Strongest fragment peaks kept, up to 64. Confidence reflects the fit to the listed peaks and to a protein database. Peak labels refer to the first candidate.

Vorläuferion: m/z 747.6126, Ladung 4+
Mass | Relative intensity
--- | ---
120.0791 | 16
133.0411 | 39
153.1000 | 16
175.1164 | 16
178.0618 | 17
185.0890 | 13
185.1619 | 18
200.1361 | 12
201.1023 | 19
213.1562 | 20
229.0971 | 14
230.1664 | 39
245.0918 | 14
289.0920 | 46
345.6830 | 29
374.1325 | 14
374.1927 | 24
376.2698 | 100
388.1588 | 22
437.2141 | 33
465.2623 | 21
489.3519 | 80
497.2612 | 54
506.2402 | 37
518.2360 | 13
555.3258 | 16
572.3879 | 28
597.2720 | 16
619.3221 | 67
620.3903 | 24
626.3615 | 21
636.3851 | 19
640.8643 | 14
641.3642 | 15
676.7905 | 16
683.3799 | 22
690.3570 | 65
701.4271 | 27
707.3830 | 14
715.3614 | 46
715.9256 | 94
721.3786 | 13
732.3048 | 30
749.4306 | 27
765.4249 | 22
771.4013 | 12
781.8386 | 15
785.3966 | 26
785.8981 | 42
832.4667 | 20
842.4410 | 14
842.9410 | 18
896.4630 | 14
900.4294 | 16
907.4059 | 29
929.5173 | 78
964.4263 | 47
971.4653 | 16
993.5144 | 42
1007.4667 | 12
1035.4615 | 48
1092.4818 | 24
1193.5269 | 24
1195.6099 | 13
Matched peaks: 376.27 -> y1, 489.35 -> y2, 636.39 -> y3, 765.42 -> y4, 896.46 -> y5, 993.51 -> y6, 497.26 -> y6++, 1195.61 -> y8, 506.24 -> b2, 619.32 -> b3, 690.36 -> b4, 907.41 -> b6, 964.43 -> b7, 1035.46 -> b8, 1092.48 -> b9, 1193.53 -> b10, 572.39 -> y3-CH4SO, 701.43 -> y4-CH4SO, 832.47 -> y5-CH4SO, 929.52 -> y6-CH4SO, 465.26 -> y6-CH4SO++, 555.33 -> b3-CH4SO, 626.36 -> b4-CH4SO, 683.38 -> b5-CH4SO, 900.43 -> b7-CH4SO, 971.47 -> b8-CH4SO, 1007.47 -> a8, 289.09 -> int AGC(+57.02), 388.16 -> int C(+57.02)QV, 133.04 -> immonium C(cam), 230.17 -> intact tag
Shortlist:
1. (+229.16)-EM(+15.99)LAGC(+57.02)GAGTC(+57.02)QVIVTTPMEM(+15.99)LK(+229.16) (55%)
2. (+229.16)-EM(+15.99)LAGC(+57.02)GAGTC(+57.02)QVIVTTPM(+15.99)EMLK(+229.16) (40%)
The peaks do not settle the modification site.

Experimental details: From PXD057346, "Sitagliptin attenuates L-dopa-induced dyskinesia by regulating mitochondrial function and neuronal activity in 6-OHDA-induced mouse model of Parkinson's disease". Organism(s): Mus musculus. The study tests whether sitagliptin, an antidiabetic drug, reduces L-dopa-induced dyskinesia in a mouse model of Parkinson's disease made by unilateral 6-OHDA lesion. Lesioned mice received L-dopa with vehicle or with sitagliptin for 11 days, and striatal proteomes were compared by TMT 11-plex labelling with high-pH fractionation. Experimental condition: run type: fraction series; material: striatum; mixed conditions: vehicle + L-dopa and sitagliptin + L-dopa; fraction: fraction 11. enzyme=trypsin. Instrument: Orbitrap Exploris 240; fragmentation: HCD.